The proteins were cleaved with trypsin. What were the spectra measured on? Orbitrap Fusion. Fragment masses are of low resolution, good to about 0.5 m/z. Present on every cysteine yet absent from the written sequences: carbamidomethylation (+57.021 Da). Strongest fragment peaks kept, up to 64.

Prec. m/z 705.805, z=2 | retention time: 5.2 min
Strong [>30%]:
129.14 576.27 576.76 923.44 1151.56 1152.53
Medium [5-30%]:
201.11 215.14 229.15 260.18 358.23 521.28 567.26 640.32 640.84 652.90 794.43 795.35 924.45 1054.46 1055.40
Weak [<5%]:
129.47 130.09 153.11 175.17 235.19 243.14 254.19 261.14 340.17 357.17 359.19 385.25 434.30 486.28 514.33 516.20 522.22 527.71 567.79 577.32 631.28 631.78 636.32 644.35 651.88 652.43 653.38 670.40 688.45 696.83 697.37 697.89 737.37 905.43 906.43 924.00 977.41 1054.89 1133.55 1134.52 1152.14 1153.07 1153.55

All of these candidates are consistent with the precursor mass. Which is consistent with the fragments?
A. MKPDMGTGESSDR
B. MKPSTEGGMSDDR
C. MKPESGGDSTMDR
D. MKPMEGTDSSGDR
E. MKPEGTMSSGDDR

Best fit: D
Counting the matched b and y ions gives 8 for A, 10 for B, 10 for C, 15 for D and 12 for E.

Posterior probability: 0.99
Peak annotations: 175.17 -> y1 | 243.14 -> b2-NH3 | 260.18 -> b2 | 521.28 -> y5 | 522.22 -> y5 isotope | 567.26 -> y11-H2O++ | 576.27 -> y11++ | 631.28 -> y12-H2O++ | 636.32 -> y6 | 640.32 -> y12++ | 696.83 -> parent-H2O++ | 737.37 -> y7 | 794.43 -> y8 | 795.35 -> y8 isotope | 905.43 -> y9-H2O | 923.44 -> y9 | 977.41 -> b9 | 1054.46 -> y10 | 1133.55 -> y11-H2O | 1134.52 -> y11-NH3 | 1151.56 -> y11